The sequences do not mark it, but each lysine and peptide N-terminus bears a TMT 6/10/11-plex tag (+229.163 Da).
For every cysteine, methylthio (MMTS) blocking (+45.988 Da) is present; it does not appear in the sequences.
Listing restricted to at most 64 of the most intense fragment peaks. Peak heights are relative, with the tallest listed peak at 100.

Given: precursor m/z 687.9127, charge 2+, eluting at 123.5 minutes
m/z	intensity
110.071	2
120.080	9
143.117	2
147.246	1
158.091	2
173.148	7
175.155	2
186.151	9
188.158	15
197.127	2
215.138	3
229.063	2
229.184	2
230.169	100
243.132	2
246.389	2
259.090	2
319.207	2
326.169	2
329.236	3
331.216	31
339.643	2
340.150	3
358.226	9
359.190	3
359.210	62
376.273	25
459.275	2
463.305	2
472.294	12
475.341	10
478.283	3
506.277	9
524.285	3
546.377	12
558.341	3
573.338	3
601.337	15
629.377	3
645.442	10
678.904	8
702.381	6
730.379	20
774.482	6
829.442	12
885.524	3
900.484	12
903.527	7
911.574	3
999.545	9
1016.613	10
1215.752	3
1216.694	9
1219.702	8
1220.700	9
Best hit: ELEEVAVK
Estimated confidence: secure, 99%
Modifications: only the fixed ones | Chemical formula: C56[13C]8H109N11[15N]2O19 | Bonds covered: 7 of 7 | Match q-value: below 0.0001 | Precursor neutral mass: 1373.811 Da | Stretches of unproven order: none
Interpreted peaks:
215.138: internal LE-28
230.169: intact tag
243.132: internal LE
259.090: internal EE
331.216: a1
359.210: b1
376.273: y1
472.294: b2
475.341: y2
546.377: y3
573.338: a3
601.337: b3
645.442: y4
678.904: prec-18^2
702.381: a4
730.379: b4
774.482: y5
829.442: b5
885.524: y6-18
900.484: b6
903.527: y6
999.545: b7
1016.613: y7

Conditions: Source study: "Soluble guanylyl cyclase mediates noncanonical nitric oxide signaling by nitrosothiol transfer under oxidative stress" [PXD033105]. The study covers Mus musculus and Rattus norvegicus. Proteins were digested with trypsin. MS used: Q Exactive HF.